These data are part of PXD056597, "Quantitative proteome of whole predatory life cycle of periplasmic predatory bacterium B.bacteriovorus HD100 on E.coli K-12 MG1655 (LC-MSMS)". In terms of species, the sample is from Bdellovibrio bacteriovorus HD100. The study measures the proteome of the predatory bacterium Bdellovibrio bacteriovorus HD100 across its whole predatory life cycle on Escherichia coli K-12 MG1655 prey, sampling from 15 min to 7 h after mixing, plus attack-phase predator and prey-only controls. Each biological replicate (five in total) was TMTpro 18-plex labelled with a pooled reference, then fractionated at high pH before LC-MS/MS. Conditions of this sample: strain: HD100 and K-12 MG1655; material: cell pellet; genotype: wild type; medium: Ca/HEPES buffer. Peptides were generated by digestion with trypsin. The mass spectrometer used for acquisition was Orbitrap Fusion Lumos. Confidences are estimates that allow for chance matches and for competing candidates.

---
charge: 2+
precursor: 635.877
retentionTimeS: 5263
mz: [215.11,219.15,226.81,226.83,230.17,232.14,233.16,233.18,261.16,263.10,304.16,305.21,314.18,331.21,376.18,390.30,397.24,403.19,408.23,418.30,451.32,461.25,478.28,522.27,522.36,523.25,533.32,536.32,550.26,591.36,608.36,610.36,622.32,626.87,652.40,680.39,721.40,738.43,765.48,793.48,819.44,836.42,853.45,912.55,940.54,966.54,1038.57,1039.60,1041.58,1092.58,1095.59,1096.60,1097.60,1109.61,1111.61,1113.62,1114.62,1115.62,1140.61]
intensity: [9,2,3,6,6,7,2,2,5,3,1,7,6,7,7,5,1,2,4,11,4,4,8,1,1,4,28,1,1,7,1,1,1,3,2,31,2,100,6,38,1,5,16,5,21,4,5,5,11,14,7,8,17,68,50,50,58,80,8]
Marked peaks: y2-NH3 215.11 | y2 232.14 | FL-CO internal 233.16 | FL internal 261.16 | DF internal 263.10 | FVG internal 304.16 | cleaved tag 305.21 | y3-NH3 314.18 | y3 331.21 | DFL internal 376.18 | a1 390.30 | FLF internal 408.23 | b1 418.30 | y4-NH3 461.25 | y4 478.28 | DFLF internal 523.25 | b2 533.32 | y5 591.36 | precursor-H2O++ 626.87 | a3 652.40 | b3 680.39 | y6-NH3 721.40 | y6 738.43 | a4 765.48 | b4 793.48 | y7-NH3 836.42 | y7 853.45 | a5 912.55 | b5 940.54 | b6 1039.60
Call: [TMTpro]-IDFLFVGR - leaning; or [TMTpro]-IDFIFVGR - doubtful
Leucine and isoleucine cannot be told apart here.